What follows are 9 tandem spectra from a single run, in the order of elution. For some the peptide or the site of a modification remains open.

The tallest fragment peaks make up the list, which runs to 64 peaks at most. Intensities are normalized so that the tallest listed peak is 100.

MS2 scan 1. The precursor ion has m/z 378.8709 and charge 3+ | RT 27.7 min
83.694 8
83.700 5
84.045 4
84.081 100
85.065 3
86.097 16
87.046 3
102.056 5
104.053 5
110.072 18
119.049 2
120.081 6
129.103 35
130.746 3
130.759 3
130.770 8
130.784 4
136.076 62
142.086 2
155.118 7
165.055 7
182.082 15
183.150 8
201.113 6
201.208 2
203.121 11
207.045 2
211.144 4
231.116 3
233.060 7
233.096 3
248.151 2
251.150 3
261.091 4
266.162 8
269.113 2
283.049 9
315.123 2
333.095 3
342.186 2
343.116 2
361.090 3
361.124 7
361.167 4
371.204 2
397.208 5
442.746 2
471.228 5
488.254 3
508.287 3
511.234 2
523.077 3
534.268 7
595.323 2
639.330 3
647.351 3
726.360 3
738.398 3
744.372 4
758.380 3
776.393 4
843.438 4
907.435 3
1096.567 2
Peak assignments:
- 84.05: E-H2O immonium
- 84.08: K-NH3 immonium
- 86.10: L/I immonium
- 102.06: E immonium
- 104.05: M immonium
- 110.07: H immonium
- 136.08: Y immonium
- 182.08: y1
- 211.14: b2-NH3
- 269.11: y2
- 342.19: b3-NH3
- 397.21: y3
- 471.23: b4-NH3
- 488.25: b4
- 508.29: int(ELHK)
- 511.23: int(MELH)
- 534.27: y4
- 647.35: y5
- 738.40: b6
- 758.38: y6-H2O
- 776.39: y6
- 907.44: y7
Putative peptide: KVMELHKSY
Match probability: 75%
Not ruled out: KVMEIHSKY [25%]
Different peptides fit this precursor.

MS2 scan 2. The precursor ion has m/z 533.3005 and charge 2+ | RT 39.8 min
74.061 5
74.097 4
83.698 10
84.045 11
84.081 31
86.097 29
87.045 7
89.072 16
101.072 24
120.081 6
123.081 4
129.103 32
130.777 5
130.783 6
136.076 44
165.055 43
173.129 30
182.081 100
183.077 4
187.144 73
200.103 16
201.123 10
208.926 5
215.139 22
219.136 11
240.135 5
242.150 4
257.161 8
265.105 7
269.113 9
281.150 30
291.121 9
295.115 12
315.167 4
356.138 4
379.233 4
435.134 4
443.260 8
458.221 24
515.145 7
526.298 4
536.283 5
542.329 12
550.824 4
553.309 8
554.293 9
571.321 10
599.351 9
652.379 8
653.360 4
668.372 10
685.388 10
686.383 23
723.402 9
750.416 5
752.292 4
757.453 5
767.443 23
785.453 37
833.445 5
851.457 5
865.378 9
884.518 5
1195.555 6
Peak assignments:
- 74.06: a1
- 84.05: Q-NH3 immonium
- 84.08: K-NH3 immonium
- 86.10: L/I immonium
- 101.07: Q immonium
- 136.08: Y immonium
- 182.08: y1
- 187.14: a2
- 215.14: b2
- 242.15: int(LQ)
- 257.16: int(QK)
- 281.15: y2
- 315.17: int(QSV)
- 443.26: int(KQSV)
- 599.35: b5
- 668.37: b6-H2O
- 686.38: b6
- 723.40: y6
- 757.45: a7
- 767.44: b7-H2O
- 785.45: b7
- 833.45: y7-H2O
- 851.46: y7
- 884.52: b8
Putative peptide: TLQKQSVVY
Match probability: 99%
Modified residues: none
Chemical formula: C48H80N12O15
Calculated mass: 1064.5866 Da
Protein: U4/U6 small nuclear ribonucleoprotein Prp31 (PRPF31, Q8WWY3)
Organism: Homo sapiens

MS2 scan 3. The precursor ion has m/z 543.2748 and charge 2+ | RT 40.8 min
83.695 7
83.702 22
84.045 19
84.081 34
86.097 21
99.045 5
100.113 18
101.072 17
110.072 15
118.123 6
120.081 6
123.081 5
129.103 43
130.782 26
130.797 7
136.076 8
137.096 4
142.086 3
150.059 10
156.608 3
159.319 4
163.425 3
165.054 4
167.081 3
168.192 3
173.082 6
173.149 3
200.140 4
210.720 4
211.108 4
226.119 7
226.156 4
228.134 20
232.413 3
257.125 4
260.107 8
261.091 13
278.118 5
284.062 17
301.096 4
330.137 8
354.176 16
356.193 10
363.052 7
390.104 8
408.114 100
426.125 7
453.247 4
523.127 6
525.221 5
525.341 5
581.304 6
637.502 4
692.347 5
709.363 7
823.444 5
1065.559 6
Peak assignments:
- 84.05: Q-NH3 immonium
- 101.07: Q immonium
- 150.06: y1
- 200.14: a2
- 211.11: b2-NH3
- 228.13: b2
- 260.11: y2-H2O
- 261.09: y2-NH3
- 278.12: y2
- 356.19: b3
- 453.25: b4
- 581.30: b5
- 709.36: b6
Putative peptide: VQQPQQVQM
Match probability: 90%
Modified residues: none
Chemical formula: C45H76N14O15S
Calculated mass: 1084.5335 Da
Protein: AT-rich interactive domain-containing protein 2 (ARID2, Q68CP9)
Organism: Homo sapiens

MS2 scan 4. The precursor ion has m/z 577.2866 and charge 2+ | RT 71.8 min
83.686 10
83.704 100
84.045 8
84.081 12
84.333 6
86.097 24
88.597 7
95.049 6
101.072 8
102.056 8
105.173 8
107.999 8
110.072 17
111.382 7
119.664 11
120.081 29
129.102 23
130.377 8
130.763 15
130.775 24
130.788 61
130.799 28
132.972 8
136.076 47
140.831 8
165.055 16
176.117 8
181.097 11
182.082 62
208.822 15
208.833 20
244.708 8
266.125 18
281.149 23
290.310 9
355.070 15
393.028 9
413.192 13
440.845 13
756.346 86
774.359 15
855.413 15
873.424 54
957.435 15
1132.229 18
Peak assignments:
- 84.05: Q-NH3 immonium
- 101.07: Q immonium
- 110.07: H immonium
- 120.08: F immonium
- 136.08: Y immonium
- 182.08: y1
- 266.13: b2
- 281.15: y2
- 413.19: b3
- 756.35: b6-H2O
- 774.36: b6
- 855.41: b7-H2O
- 873.42: b7
Putative peptide: HQFYPTVVY
Match probability: 99%
Modified residues: none
Chemical formula: C57H76N12O14
Calculated mass: 1152.5604 Da
Protein: E3 ubiquitin-protein ligase synoviolin (SYVN1, Q86TM6)
Organism: Homo sapiens

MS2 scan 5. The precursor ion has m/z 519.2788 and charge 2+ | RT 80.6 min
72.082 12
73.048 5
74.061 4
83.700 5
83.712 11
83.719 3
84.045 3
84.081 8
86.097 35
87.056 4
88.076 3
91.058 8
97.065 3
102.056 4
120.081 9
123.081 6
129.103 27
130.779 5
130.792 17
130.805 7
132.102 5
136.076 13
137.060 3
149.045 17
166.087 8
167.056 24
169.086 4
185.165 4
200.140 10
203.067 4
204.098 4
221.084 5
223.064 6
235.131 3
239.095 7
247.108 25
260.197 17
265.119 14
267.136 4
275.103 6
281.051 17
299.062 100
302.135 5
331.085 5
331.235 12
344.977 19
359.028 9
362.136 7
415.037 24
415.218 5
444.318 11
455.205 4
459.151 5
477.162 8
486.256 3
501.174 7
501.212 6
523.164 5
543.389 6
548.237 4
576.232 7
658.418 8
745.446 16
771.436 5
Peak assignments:
- 72.08: V immonium
- 84.05: E-H2O immonium
- 84.08: K-NH3 immonium
- 86.10: L/I immonium
- 102.06: a1
- 132.10: y1
- 136.08: Y immonium
- 260.20: y2
- 265.12: a2
- 275.10: b2-H2O
- 302.14: int(SDV)
- 331.24: y3
- 362.14: b3-H2O
- 415.22: int(SDVL)
- 444.32: y4
- 477.16: b4-H2O
- 543.39: y5
- 576.23: b5-H2O
- 658.42: y6
- 745.45: y7
Putative peptide: EYSDVLAKL
Match probability: 99%
Modified residues: none
Chemical formula: C47H76N10O16
Calculated mass: 1036.5441 Da
Protein: Transcription factor Gibbin (AHDC1, Q5TGY3)
Organism: Homo sapiens

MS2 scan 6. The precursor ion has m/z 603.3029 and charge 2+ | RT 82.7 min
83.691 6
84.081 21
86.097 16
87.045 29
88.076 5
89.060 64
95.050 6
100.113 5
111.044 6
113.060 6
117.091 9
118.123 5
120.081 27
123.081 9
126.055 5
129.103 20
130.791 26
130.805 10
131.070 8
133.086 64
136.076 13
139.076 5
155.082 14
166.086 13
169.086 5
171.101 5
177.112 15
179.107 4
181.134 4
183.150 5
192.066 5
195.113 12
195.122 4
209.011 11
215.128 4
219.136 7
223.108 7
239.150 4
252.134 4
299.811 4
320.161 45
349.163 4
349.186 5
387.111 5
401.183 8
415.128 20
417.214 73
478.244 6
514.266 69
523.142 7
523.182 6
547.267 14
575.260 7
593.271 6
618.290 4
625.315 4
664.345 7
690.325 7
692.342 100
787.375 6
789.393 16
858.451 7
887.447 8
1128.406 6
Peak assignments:
- 84.08: K-NH3 immonium
- 120.08: F immonium
- 136.08: Y immonium
- 155.08: int(PG)
- 166.09: y1
- 195.11: int(PP)
- 223.11: y2
- 252.13: int(PPG)
- 320.16: y3
- 349.19: int(PPPG)
- 401.18: int(WDV)
- 417.21: y4
- 478.24: b3
- 514.27: y5
- 575.26: b4-H2O
- 593.27: b4
- 664.35: a5
- 692.34: b5
- 789.39: b6
Putative peptide: KYWDVPPPGF
Match probability: 99%
Modified residues: none
Chemical formula: C61H80N12O14
Calculated mass: 1204.5917 Da
Protein: Splicing factor U2AF 65 kDa subunit (U2AF2, P26368)
Organism: Homo sapiens

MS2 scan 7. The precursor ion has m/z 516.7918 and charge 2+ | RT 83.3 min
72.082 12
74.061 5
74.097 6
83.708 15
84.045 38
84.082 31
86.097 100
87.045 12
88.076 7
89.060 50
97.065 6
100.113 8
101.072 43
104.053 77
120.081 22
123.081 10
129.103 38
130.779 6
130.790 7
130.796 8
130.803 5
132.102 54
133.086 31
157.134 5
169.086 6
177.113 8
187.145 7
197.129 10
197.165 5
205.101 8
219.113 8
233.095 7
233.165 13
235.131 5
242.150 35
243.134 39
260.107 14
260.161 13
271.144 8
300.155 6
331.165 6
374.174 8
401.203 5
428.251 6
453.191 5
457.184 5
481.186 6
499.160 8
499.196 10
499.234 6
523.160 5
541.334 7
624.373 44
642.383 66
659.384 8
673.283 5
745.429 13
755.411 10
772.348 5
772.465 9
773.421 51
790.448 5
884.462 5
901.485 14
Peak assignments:
- 74.06: T immonium
- 84.05: E-H2O immonium
- 84.08: K-NH3 immonium
- 86.10: L/I immonium
- 101.07: Q immonium
- 104.05: M immonium
- 132.10: y1
- 205.10: int(TM-CO)
- 233.10: int(TM)
- 242.15: y2-H2O
- 243.13: y2-NH3
- 260.11: int(MQ)
- 260.16: y2
- 300.16: int(LGE)
- 374.17: y3-NH3
- 401.20: int(GELT)
- 428.25: b4
- 541.33: b5
- 624.37: b6-H2O
- 642.38: b6
- 745.43: a7
- 755.41: b7-H2O
- 773.42: b7
- 884.46: b8-NH3
- 901.49: b8
Putative peptide: KLGELTMQL
Match probability: 99%
Modified residues: none
Chemical formula: C45H81N11O14S
Calculated mass: 1031.5685 Da
Protein: BPTF-associated chromatin complex component 1 (BACC1, Q8IXM2)
Organism: Homo sapiens

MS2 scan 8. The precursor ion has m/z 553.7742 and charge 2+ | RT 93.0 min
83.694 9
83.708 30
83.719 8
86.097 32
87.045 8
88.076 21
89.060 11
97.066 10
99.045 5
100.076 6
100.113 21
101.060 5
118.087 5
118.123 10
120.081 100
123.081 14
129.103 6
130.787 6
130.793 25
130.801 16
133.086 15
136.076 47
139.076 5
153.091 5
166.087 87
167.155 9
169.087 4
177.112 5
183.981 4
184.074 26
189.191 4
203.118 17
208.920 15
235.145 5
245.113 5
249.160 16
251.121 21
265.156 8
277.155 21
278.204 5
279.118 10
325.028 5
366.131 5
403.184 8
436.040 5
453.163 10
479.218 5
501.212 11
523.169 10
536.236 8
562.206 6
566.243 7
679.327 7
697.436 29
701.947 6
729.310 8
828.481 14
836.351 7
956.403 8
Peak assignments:
- 86.10: L/I immonium
- 120.08: F immonium
- 136.08: Y immonium
- 166.09: y1
- 249.16: a2
- 265.16: y2
- 277.16: b2
- 366.13: int(YSD)
- 453.16: int(YSDS)
- 479.22: b4
- 566.24: b5
- 729.31: b6
Putative peptide: LYSDSYLVF
Match probability: 55%
Not ruled out: IYISSDYVF [45%]
Different peptides fit this precursor.

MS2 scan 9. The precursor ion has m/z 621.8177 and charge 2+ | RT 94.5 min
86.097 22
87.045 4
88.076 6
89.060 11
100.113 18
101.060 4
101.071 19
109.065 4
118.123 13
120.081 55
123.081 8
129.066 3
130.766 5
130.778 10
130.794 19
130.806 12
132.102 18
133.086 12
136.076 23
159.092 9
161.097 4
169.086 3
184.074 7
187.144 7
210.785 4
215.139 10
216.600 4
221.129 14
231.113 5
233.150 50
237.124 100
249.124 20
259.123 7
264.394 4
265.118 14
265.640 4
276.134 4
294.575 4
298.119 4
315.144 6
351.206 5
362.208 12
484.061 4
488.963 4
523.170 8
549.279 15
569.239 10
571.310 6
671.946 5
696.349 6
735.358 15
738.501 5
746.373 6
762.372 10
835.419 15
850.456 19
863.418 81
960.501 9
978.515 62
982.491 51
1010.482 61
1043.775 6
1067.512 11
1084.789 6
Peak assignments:
- 86.10: L/I immonium
- 101.07: Q immonium
- 120.08: F immonium
- 132.10: y1
- 136.08: Y immonium
- 159.09: W immonium
- 215.14: y2-H2O
- 221.13: int(FT-CO)
- 231.11: int(FT-H2O)
- 233.15: y2
- 237.12: a2
- 249.12: int(FT)
- 265.12: b2
- 276.13: int(QF)
- 315.14: int(WQ)
- 362.21: y3-H2O
- 549.28: b4
- 735.36: b5
- 835.42: a6
- 850.46: y6
- 863.42: b6
- 960.50: y7-H2O
- 978.52: y7
- 982.49: a7
- 1010.48: b7
Putative peptide: TYQRWQFTL
Match probability: 99%
Modified residues: none
Chemical formula: C59H83N15O15
Calculated mass: 1241.6193 Da
Protein: Pre-mRNA-processing-splicing factor 8 (PRPF8, Q6P2Q9)
Organism: Homo sapiens

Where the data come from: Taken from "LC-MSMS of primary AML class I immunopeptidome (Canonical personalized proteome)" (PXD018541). The sample was obtained from Homo sapiens. Sample conditions: material: leukemic blasts; clinical group: acute myeloid leukemia; extract: MHC class I peptides. The experiment did not involve protease digestion of the sample. The instrument used was Q Exactive HF.